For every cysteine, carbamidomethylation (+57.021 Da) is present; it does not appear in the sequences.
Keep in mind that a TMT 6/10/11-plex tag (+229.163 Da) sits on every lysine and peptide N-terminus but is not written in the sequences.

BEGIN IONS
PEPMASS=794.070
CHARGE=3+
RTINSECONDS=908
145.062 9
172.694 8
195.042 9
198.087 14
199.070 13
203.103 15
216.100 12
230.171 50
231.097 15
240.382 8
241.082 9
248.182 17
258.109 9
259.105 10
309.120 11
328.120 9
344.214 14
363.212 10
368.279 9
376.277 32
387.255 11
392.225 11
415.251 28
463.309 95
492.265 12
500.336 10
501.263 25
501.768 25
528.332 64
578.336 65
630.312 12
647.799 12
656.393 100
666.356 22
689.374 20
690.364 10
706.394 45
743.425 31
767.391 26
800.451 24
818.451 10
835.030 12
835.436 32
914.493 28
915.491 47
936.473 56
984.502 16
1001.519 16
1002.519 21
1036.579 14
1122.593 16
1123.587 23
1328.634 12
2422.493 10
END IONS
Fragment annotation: y1 +K at 376.277 | y2 +S at 463.309 | y3 +D at 578.336 | y4 +Q at 706.394 | y5 +E at 835.436 | y6 +T at 936.473 | y8 +SV at 1122.593 | b1 +N at 344.214 | b2 +A at 415.251 | b3 +L at 528.332 | b4 +Q at 656.393 | b5 +S at 743.425 | b6 +G at 800.451 | b7 +N at 914.493 | b8 +S at 1001.519 | y4-17 at 689.374 | b8-17 at 984.502 | b11-17 at 1328.634 | a2 at 387.255 | a3 at 500.336 | internal SG at 145.062 | internal QS-18 at 198.087 | internal TE-28 at 203.103 | internal QS at 216.100 | internal TE at 231.097 | internal QE at 258.109 | internal SGN at 259.105 | whole tag at 230.171
Putative peptide: NALQSGNSQESVTEQDSK
Chance of being right: 99%
Modified residues: only the fixed ones; Chemical formula: C91[13C]8H164N26[15N]2O39; Calculated mass: 2379.1920 Da; Matched intensity: 68%; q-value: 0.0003; Precursor neutral mass: 2379.188 Da; Order taken from the database: Q9-E10, S11-V12

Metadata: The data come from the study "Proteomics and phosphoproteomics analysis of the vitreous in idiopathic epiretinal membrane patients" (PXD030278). Species: Homo sapiens. Conditions of this sample: material: vitreous humor. Protease: trypsin. The measurements used Orbitrap Exploris 480 as the mass spectrometer and HCD for fragmentation.